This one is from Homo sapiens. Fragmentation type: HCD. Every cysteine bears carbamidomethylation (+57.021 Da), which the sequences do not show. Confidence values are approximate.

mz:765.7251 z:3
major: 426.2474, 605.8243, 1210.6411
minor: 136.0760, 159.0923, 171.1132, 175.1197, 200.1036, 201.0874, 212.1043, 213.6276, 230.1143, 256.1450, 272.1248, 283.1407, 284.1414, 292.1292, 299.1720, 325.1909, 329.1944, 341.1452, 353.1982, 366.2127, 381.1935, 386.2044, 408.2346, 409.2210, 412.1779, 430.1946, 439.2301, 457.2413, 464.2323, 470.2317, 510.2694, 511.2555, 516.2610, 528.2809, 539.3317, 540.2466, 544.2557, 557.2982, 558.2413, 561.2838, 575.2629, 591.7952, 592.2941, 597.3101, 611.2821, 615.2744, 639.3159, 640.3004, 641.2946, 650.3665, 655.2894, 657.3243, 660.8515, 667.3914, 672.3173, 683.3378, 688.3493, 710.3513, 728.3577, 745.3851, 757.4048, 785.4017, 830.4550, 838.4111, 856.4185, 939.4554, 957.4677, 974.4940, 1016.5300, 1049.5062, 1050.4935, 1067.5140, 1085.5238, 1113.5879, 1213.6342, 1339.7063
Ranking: {"LGQSAAEAQTQPPWYQLPPGR": 0.99}
PTMs: none | Elemental formula: C103H155N29O31 | Monoisotopic mass: 2294.1444 Da | Precursor mass error: +4.0 ppm | Cleavages seen: 18 of 20 | Protein match: Leukocyte receptor cluster member 1 (LENG1, Q96BZ8) | Precursor neutral mass: 2294.153 Da
Peak annotations: 175.1197 (y1 +R); 329.1944 (y3 +PG); 426.2474 (y4 +P); 213.6276 (y4 2+); 539.3317 (y5 +L); 667.3914 (y6 +Q); 830.4550 (y7 +Y); 1016.5300 (y8 +W); 1113.5879 (y9 +P); 557.2982 (y9 2+); 1210.6411 (y10 +P); 605.8243 (y10 2+); 171.1132 (b2 +LG); 299.1720 (b3 +Q); 386.2044 (b4 +S); 457.2413 (b5 +A); 528.2809 (b6 +A); 657.3243 (b7 +E); 728.3577 (b8 +A); 856.4185 (b9 +Q); 957.4677 (b10 +T); 1085.5238 (b11 +Q); 408.2346 (y4-H2O); 409.2210 (y4-NH3); 650.3665 (y6-NH3); 597.3101 (y10-NH3 2+); 439.2301 (b5-H2O); 510.2694 (b6-H2O); 511.2555 (b6-NH3); 639.3159 (b7-H2O); 640.3004 (b7-NH3); 710.3513 (b8-H2O); 838.4111 (b9-H2O); 939.4554 (b10-H2O); 1067.5140 (b11-H2O); 200.1036 (AQ internal); 201.0874 (AE internal); 212.1043 (QT-H2O internal); 230.1143 (QT internal); 256.1450 (PW-CO internal); 272.1248 (AAE internal); 284.1414 (PW internal); 292.1292 (YQ internal); 381.1935 (PPW internal); 430.1946 (EAQT internal); 544.2557 (PPWY internal); 575.2629 (PWYQ internal); 672.3173 (PPWYQ internal); 688.3493 (PWYQL internal); 785.4017 (PPWYQL internal); 136.0760 (imm(Y)); 159.0923 (imm(W))